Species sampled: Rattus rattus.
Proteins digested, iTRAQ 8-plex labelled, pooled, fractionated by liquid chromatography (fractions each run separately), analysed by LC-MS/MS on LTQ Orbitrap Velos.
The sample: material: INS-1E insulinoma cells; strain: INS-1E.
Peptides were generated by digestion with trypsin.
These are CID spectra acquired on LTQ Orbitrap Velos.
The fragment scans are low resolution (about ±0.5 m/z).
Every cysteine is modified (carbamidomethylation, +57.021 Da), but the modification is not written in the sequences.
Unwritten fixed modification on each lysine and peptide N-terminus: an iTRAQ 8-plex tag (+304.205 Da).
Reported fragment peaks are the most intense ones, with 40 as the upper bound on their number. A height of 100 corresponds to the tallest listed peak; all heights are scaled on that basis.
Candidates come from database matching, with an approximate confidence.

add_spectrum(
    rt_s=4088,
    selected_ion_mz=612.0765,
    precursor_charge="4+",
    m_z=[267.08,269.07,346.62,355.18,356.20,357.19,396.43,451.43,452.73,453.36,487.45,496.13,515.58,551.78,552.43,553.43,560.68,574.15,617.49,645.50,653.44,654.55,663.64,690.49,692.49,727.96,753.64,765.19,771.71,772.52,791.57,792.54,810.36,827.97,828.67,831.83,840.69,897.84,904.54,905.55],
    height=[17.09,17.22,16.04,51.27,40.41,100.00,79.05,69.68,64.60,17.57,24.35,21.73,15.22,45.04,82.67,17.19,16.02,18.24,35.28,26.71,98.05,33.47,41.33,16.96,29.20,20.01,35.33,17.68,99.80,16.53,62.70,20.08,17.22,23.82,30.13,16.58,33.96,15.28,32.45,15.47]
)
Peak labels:
451.43,y1 +K
552.43,y2 +T
653.44,y3 +T
663.64,y9^2
727.96,y10^2 +E
771.71,y11^2 +S
827.97,y12^2 +L
692.49,b3 +CIN
791.57,b4 +V
904.54,b5 +L
690.49,b9^2
840.69,b12^2 +GQD
553.43,y2 iso1
654.55,y3 iso1
792.54,b4 iso1
905.55,b5 iso1
Proposed peptide: CINVLSEVCGQDITTK
Chance of being right: 99%
PTMs: only the fixed ones
Error: -3.9 ppm
Backbone bonds with an ion: 10 of 15
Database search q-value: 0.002
From protein: Protein phosphatase 2 scaffold subunit A alpha (Ppp2r1a, A0ABK0M661)
Measured neutral mass: 2444.277 Da
Stretches of unproven order: C1-N3, V8-C9, G10-D12